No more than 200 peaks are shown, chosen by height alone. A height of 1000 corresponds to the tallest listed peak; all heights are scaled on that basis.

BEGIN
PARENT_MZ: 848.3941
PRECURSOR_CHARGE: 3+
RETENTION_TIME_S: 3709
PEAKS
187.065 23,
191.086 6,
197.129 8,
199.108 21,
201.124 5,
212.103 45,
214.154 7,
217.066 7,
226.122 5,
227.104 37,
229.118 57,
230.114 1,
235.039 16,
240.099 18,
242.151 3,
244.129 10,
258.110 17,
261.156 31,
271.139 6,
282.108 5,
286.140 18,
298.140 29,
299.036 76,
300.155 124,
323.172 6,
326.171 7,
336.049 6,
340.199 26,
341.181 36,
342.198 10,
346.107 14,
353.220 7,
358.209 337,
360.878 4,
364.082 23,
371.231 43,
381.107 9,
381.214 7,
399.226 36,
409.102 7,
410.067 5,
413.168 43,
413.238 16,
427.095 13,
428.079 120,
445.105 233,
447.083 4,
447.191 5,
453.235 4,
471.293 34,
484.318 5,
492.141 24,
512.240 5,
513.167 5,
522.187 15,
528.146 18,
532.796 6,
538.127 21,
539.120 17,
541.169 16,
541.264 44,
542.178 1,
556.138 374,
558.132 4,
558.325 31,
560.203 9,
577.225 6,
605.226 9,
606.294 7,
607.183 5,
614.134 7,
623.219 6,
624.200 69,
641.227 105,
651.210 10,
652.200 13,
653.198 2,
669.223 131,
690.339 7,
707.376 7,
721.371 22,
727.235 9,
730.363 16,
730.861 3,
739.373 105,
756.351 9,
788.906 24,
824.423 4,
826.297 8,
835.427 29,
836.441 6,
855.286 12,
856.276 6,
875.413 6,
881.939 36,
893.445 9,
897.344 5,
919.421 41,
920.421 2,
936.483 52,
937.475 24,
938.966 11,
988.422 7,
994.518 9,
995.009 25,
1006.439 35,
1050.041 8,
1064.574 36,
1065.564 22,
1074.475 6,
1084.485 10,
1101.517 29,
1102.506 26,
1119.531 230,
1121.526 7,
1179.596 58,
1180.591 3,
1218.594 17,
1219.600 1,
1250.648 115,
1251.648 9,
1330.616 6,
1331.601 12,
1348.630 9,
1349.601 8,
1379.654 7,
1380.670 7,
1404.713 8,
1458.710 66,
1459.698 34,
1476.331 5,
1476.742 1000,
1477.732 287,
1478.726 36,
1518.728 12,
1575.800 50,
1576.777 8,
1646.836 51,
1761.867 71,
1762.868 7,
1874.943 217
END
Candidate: M(+15.99)C(+47.98)EQILDAVPEADKTNYSLPNK
Probability correct: 90%
Not ruled out: -
PTMs: oxidation on M1 and trioxidation on C2
Molecular formula: C106H171N27O41S2
Precursor mass error: +1.5 ppm
From protein: Uricase (SMACR_02127, A0A8S8ZWE1)
Protein positions: 247-268
Species: Sordaria macrospora
Fragment annotation:
261.156: y2+
358.209: y3+
471.293: y4+
558.325: y5+
835.427: y7+
936.483: y8+
1064.574: y9+
532.796: y9++
1179.596: y10+
1250.648: y11+
690.339: y12++
1476.742: y13+
1575.800: y14+
1646.836: y15+
1761.867: y16+
1874.943: y17+
994.518: y18++
299.036: b2+
428.079: b3+
556.138: b4+
669.223: b5+
244.129: y2-NH3+
340.199: y3-H2O+
341.181: y3-NH3+
1458.710: y13-H2O+
730.363: y13-NH3++
1050.041: y19-NH3++
235.039: b2-CH4SO+
364.082: b3-CH4SO+
410.067: b3-H2O+
492.141: b4-CH4SO+
538.127: b4-H2O+
605.226: b5-CH4SO+
651.210: b5-H2O+
652.200: b5-NH3+
1084.485: b19-H2O++
528.146: a4+
641.227: a5+
197.129: int. VP
199.108: int. PE-CO
201.124: int. SL
212.103: int. PN
214.154: int. QI-CO
227.104: int. PE
229.118: int. LD
230.114: int. EQ-CO
240.099: int. EQ-H2O
242.151: int. QI
258.110: int. EQ
286.140: int. DAV
298.140: int. PEA
300.155: int. LDA
326.171: int. VPE
399.226: int. LDAV
409.102: int. C(+47.98)EQ
413.168: int. PEAD
413.238: int. ILDA
522.187: int. C(+47.98)EQI
541.264: int. PEADK
653.198: b5-NH3+ iso1
730.861: y13-NH3++ iso1
1180.591: y10+ iso1
1251.648: y11+ iso1
1477.732: y13+ iso1
1478.726: y13+ iso2
1762.868: y16+ iso1

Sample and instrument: Species sampled: Sordaria macrospora. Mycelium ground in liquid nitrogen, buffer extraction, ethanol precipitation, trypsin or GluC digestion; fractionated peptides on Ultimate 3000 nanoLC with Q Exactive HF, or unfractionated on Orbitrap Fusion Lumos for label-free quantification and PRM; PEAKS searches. Conditions of this sample: strain: R19027 (wild type); genotype: wild type; genome: PRJNA391581; material: mycelium; time: 7 days; medium: BMM liquid medium; method: trypsin digestion, pH 8. Digestion: trypsin.